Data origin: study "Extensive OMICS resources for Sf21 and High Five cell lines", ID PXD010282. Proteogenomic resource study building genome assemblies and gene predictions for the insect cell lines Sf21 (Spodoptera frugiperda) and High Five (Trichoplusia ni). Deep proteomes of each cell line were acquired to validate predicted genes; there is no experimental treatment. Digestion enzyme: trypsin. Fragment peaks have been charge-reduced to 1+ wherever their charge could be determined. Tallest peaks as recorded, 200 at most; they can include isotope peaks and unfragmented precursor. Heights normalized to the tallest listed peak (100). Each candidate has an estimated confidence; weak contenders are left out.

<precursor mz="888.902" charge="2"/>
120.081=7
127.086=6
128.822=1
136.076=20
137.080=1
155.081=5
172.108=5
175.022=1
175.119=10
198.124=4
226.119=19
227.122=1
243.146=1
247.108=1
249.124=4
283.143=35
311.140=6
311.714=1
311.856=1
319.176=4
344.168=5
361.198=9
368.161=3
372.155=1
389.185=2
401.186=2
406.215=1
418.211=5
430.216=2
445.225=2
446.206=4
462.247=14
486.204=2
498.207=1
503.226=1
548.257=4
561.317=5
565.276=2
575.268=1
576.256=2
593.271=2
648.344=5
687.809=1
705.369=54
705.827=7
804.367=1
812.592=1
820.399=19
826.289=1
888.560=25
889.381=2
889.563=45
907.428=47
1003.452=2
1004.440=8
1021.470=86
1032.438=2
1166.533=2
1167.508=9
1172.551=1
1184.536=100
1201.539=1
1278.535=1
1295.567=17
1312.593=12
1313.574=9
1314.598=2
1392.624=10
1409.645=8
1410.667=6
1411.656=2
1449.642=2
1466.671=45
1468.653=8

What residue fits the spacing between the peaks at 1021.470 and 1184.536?
They sit 163.066 apart, and that matches tyrosine (Y) (residue mass 163.063).

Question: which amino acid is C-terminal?
R = arginine.

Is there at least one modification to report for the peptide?
No modification to report.

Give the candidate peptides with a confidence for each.
YFGPQYNSDGSVTWR
Estimated probability: 0.99

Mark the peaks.
120.08 [immonium F] | 127.09 [internal GP-CO] | 136.08 [immonium Y] | 137.08 [immonium Y 13C] | 155.08 [internal GP] | 175.12 [y1] | 198.12 [internal PQ-CO] | 226.12 [internal PQ] | 227.12 [internal PQ 13C] | 283.14 [a2] | 311.14 [b2] | 361.20 [y2] | 368.16 [b3] | 389.19 [internal PQY] | 446.21 [internal GPQY] | 462.25 [y3] | 503.23 [internal PQYN] | 561.32 [y4] | 565.28 [a5] | 593.27 [b5] | 648.34 [y5] | 705.37 [y6] | 820.40 [y7] | 907.43 [y8] | 1003.45 [y9-H2O] | 1004.44 [y9-NH3] | 1021.47 [y9] | 1166.53 [y10-H2O] | 1167.51 [y10-NH3] | 1184.54 [y10] | 1295.57 [y11-NH3] | 1312.59 [y11] | 1392.62 [y12-NH3] | 1409.65 [y12] | 1449.64 [y13-NH3] | 1466.67 [y13]

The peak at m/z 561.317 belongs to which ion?
The annotation at m/z 561.317 is y4, which stands for the last 4 residues (VTWR), charge 1+.

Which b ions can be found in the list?
b2, b3 and b5.